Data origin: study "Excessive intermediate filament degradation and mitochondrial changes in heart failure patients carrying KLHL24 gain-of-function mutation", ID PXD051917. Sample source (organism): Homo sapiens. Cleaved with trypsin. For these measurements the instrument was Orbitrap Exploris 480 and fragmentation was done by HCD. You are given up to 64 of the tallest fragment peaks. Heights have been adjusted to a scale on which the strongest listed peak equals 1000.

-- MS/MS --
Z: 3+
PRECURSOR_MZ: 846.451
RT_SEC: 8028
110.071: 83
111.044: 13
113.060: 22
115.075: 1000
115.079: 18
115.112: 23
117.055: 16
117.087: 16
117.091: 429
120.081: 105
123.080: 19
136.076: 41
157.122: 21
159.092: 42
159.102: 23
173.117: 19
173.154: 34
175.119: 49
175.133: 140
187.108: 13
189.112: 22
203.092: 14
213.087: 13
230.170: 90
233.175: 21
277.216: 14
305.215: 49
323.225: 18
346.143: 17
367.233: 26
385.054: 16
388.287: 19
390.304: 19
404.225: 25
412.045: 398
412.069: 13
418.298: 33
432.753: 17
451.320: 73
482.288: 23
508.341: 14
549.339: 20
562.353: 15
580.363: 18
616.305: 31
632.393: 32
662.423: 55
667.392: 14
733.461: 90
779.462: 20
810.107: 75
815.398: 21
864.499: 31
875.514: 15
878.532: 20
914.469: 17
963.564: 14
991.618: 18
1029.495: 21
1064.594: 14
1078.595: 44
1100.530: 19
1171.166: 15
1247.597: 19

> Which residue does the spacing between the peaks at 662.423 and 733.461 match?
Measured gap 71.038 versus residue mass 71.037: a match to alanine (A).

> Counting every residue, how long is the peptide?
It contains 20 residues.

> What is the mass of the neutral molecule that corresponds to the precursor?
Take the m/z, subtract 1.00728, multiply what remains by 3, and you get 2536.331 Da.

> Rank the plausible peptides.
[TMTpro]-MLIAMVDVIFADVAQPDQTR
Probability correct: 0.99

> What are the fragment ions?
120.081 immonium F; 175.119 y1; 305.215 intact tag; 404.225 y3; 549.339 b2; 616.305 y5; 662.423 b3; 733.461 b4; 815.398 y7; 864.499 b5; 914.469 y8; 963.564 b6; 1029.495 y9; 1078.595 b7; 1100.530 y10; 1247.597 y11

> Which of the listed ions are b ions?
b2, b3, b4, b5, b6 and b7.

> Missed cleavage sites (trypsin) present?
None were missed.